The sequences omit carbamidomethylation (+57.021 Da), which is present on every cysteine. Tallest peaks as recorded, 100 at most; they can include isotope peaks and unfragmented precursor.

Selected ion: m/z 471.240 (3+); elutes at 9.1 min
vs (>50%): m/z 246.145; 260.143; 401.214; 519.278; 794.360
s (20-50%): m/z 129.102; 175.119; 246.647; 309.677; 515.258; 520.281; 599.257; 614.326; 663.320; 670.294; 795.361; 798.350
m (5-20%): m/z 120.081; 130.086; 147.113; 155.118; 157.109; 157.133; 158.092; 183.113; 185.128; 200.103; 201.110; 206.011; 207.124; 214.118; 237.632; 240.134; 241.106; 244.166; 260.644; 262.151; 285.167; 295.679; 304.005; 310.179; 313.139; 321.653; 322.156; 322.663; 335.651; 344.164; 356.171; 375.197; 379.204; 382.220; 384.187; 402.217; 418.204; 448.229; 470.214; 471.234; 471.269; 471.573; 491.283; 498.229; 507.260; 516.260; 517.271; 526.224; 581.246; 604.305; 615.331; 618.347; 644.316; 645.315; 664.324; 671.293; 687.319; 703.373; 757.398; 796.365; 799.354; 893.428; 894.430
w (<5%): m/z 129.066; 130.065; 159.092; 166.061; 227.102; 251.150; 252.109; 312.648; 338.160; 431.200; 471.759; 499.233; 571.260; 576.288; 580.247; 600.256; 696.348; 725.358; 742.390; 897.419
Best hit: RQPHVMSQWSR (confidence 0.99)
Chemical formula: C60H94N22O16S; Protein: Zona pellucida sperm-binding protein 3 (ZP3, P21754); Taxon: Homo sapiens; Order not shown by the fragments: R1-Q2
Peak identities: [(175.119, "y(1) +R"), (262.151, "y(2) +S"), (448.229, "y(3) +W"), (576.288, "y(4) +Q"), (663.320, "y(5) +S"), (794.360, "y(6) +M"), (893.428, "y(7) +V"), (285.167, "b(2) +RQ"), (382.220, "b(3) +P"), (519.278, "b(4) +H"), (260.143, "b(4)^2"), (618.347, "b(5) +V"), (309.677, "b(5)^2"), (375.197, "b(6)^2 +M"), (157.109, "y(1)-H2O"), (158.092, "y(1)-NH3"), (431.200, "y(3)-NH3"), (491.283, "a(4)"), (159.092, "imm. W"), (260.644, "b(4)^2 13C"), (310.179, "b(5)^2 13C"), (520.281, "b(4) 13C"), (664.324, "y(5) 13C"), (795.361, "y(6) 13C"), (796.365, "y(6) 13C2"), (894.430, "y(7) 13C")]

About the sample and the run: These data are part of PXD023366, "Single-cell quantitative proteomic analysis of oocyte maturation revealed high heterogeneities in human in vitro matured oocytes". Organism(s): Homo sapiens. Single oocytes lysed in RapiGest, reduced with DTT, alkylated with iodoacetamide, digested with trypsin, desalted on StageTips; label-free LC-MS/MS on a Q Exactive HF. Conditions of this sample: material: oocyte (single cell); time: germinal vesicle stage; treatment: none (immature). For digestion, trypsin was used. Mass spectrometer Q Exactive HF, fragmentation HCD.